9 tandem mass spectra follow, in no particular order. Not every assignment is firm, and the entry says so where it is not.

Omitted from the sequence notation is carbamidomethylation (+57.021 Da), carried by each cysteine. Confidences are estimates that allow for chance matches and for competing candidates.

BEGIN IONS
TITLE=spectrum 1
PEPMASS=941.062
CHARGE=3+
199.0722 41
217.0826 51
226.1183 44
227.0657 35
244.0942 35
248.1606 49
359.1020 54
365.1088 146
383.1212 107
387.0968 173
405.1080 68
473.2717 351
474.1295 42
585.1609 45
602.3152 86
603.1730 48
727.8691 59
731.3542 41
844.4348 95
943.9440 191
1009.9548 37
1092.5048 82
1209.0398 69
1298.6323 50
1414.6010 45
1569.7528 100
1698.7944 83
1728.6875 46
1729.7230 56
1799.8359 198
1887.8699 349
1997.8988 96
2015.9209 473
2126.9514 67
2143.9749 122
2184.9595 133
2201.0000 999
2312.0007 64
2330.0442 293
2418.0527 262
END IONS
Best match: EDCSEGQESTEDRPQNDLEEPQTK
Posterior probability: 0.99
Mods: only the fixed ones | Chemical formula: C110H173N33O52S | Monoisotopic mass: 2820.1628 Da
Fragment assignments: 217.08 [a2], 226.12 [int PQ], 227.07 [b2-H2O], 248.16 [y2], 387.10 [b3-H2O], 405.11 [b3], 473.27 [y4], 474.13 [b4-H2O], 602.32 [y5], 603.17 [b5-H2O], 727.87 [y12++], 731.35 [y6], 844.43 [y7], 943.94 [y16++], 1209.04 [y21++], 1298.63 [y11], 1569.75 [y13], 1698.79 [y14], 1799.84 [y15], 1997.90 [y17-H2O], 2015.92 [y17], 2126.95 [y18-NH3], 2143.97 [y18], 2201.00 [y19], 2330.04 [y20]

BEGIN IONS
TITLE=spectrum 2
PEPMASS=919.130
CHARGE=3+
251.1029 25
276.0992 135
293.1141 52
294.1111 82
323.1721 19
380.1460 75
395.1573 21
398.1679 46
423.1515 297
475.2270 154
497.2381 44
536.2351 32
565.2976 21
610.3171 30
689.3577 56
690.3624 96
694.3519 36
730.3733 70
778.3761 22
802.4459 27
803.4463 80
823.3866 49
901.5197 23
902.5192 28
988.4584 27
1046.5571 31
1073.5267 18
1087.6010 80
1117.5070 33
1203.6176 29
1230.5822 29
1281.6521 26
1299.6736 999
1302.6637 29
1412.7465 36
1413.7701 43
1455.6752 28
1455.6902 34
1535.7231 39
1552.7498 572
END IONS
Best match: VTITFNVNNSIPPQLEEEPEQTQK
Posterior probability: 0.90
Mods: none | Chemical formula: C120H191N31O43 | Monoisotopic mass: 2754.3712 Da
Fragment assignments: 323.17 [int PPQ], 475.23 [int FNVN], 565.30 [int PPQLE], 730.37 [y6], 988.46 [y8], 1073.53 [b10-NH3], 1117.51 [y9], 1230.58 [y10], 1455.69 [y12], 1535.72 [y13-NH3], 1552.75 [y13]

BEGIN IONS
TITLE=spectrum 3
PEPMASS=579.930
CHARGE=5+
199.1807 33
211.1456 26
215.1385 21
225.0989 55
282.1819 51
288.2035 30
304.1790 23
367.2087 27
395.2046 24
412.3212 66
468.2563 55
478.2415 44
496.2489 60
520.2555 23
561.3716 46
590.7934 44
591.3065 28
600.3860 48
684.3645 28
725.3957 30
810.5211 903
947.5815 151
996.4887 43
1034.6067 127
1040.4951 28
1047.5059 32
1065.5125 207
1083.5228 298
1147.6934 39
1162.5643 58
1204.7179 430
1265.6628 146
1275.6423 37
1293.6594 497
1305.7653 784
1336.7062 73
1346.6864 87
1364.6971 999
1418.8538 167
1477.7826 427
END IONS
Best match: FRPIEDHTSPLALITGLSHPLAQLIR
Posterior probability: 0.99
Mods: none | Chemical formula: C132H215N37O36 | Monoisotopic mass: 2894.6130 Da
Fragment assignments: 211.15 [int PI], 215.14 [int IT], 225.10 [int SH], 282.18 [int PLA], 288.20 [y2], 304.18 [b2], 395.20 [int GLSH], 590.79 [b10++], 600.39 [y5], 810.52 [y7], 947.58 [y8], 996.49 [b8], 1034.61 [y9], 1065.51 [b9-H2O], 1083.52 [b9], 1147.69 [y10], 1162.56 [b10-H2O], 1204.72 [y11], 1265.66 [a11], 1275.64 [b11-H2O], 1293.66 [b11], 1305.77 [y12], 1336.71 [a12], 1346.69 [b12-H2O], 1364.70 [b12], 1418.85 [y13], 1477.78 [b13]

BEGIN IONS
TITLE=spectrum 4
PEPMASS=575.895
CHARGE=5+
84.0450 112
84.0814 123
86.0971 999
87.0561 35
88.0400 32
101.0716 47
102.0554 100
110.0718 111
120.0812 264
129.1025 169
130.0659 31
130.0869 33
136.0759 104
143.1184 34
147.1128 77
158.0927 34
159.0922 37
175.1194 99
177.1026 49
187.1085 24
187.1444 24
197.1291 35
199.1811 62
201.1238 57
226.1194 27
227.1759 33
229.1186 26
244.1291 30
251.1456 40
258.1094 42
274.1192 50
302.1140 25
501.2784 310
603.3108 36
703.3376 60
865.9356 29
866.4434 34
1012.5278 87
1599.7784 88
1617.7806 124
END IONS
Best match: ADALKDEHLHTGLSELLTEVSDPQTR
Posterior probability: 0.60
Fragment assignments: 84.05 [imm E-H2O], 84.08 [imm K-NH3], 86.10 [imm L/I], 88.04 [imm D], 101.07 [imm Q], 102.06 [imm E], 110.07 [imm H], 158.09 [y1-NH3], 175.12 [y1], 187.11 [int VS], 199.18 [int LL-CO], 201.12 [int LS], 226.12 [int PQ], 227.18 [int LL], 229.12 [int EV], 244.13 [int KD], 251.15 [y4++], 258.11 [b3], 501.28 [y4], 703.34 [y6], 865.94 [b16++], 866.44 [b16++ isotope], 1599.78 [b15-H2O], 1617.78 [b15]

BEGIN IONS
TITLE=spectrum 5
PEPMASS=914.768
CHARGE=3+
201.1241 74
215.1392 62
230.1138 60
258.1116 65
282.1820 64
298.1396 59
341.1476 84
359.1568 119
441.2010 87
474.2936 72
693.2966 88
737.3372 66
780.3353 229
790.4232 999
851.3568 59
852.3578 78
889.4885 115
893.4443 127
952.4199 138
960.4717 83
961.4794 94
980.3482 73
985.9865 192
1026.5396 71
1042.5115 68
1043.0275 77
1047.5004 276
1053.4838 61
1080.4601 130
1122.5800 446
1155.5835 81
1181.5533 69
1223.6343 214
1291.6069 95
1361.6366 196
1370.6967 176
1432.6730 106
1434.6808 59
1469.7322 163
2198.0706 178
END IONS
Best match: GESAEANLWSEVWQEHVPGSFGGIR
Posterior probability: 0.90
Mods: none | Chemical formula: C122H176N34O39 | Monoisotopic mass: 2741.2834 Da
Fragment assignments: 359.16 [int SAEA], 790.42 [y8], 889.49 [y9], 985.99 [y17++], 1026.54 [y10], 1042.51 [y18++], 1155.58 [y11], 1469.73 [y13], 2198.07 [y19]

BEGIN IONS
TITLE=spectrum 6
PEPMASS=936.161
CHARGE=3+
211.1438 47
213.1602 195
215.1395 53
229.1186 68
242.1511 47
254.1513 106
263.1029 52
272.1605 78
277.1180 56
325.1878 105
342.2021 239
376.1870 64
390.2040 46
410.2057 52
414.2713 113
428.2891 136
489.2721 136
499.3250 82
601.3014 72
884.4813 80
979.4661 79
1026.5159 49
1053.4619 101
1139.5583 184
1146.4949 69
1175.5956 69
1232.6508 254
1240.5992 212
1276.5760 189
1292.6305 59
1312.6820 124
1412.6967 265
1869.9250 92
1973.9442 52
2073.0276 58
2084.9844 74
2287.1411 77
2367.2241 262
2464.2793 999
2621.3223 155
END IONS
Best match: IASAPPAFTFGQTNRSPAFLGNFPLGK
Posterior probability: 0.60
Fragment assignments: 254.15 [b3-H2O], 272.16 [b3], 325.19 [b4-H2O], 414.27 [y4], 1175.60 [y22-NH3++], 1232.65 [y23++], 2367.22 [y22], 2464.28 [y23]

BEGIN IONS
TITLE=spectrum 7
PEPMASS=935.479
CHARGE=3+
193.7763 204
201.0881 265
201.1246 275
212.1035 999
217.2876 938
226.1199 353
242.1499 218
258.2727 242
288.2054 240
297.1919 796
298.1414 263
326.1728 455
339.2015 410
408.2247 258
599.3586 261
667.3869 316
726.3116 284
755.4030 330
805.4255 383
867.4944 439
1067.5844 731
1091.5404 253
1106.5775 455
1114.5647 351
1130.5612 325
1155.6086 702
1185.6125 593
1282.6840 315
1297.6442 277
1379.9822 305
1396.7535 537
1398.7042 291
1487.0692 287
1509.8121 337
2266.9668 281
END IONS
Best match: GGPLQEEEVWAVLNQSAESLHELLR
Posterior probability: 0.90
Mods: none | Chemical formula: C123H194N34O41 | Monoisotopic mass: 2803.4141 Da
Fragment assignments: 212.10 [b3], 288.21 [y2], 339.20 [int PLQ], 667.39 [y5], 755.40 [y13++], 867.49 [y7], 1067.58 [y9], 1282.68 [y11], 1509.81 [y13]

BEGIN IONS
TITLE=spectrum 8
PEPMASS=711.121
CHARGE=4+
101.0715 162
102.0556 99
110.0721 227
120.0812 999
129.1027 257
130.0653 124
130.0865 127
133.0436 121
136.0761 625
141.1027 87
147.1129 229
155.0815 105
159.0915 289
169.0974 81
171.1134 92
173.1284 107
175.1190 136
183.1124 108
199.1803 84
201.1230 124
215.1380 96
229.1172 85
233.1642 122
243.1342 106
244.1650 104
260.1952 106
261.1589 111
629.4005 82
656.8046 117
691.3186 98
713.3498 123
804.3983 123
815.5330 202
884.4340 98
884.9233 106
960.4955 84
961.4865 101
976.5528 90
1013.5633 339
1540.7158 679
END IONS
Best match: IGYFSQHHVDQLDLNVCSIELLLK
Posterior probability: 0.90
Mods: only the fixed ones | Chemical formula: C128H201N33O38S | Monoisotopic mass: 2840.4531 Da
Fragment assignments: 101.07 [imm Q], 102.06 [imm E], 110.07 [imm H], 120.08 [imm F], 129.10 [y1-H2O], 130.09 [y1-NH3], 133.04 [imm C(cam)], 136.08 [imm Y], 147.11 [y1], 171.11 [b2], 173.13 [int SI-CO], 183.11 [int SI-H2O], 201.12 [int SI], 215.14 [int IE-CO], 229.12 [int LD], 243.13 [int IE], 260.20 [y2], 656.80 [b11++], 713.35 [b12++], 815.53 [y7], 884.43 [b15++], 1540.72 [b13]

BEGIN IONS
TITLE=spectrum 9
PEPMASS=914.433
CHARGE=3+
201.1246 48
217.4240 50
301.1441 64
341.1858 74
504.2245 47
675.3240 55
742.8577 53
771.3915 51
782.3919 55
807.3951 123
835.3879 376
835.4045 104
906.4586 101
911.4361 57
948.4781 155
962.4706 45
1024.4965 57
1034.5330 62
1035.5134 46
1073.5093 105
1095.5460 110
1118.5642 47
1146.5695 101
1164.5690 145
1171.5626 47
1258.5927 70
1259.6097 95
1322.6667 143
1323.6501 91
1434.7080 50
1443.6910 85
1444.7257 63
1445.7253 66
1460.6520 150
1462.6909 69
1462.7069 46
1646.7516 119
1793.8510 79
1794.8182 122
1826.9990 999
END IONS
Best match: RM[Oxidation]EAPPHIFSVSDNAYQFMLTDR
Posterior probability: 0.90
Mods: oxidation on M2 | Chemical formula: C120H181N33O37S2 | Monoisotopic mass: 2740.2738 Da
Fragment assignments: 301.14 [b5++], 504.22 [b4], 771.39 [b7-CH4SO], 782.39 [y6], 807.40 [a7], 835.39 [b7], 948.48 [b8], 1073.51 [y8], 1095.55 [b9], 1164.57 [b10-H2O], 1258.59 [y10], 1460.65 [y12], 1646.75 [y14], 1793.85 [y15]

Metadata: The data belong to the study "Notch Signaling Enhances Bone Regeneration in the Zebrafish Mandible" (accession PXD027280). Sample: Danio rerio. The sample was digested using trypsin. Which instrument? Q Exactive HF. Multiply charged fragments may be listed at their singly charged m/z, since the data were charge-deconvoluted.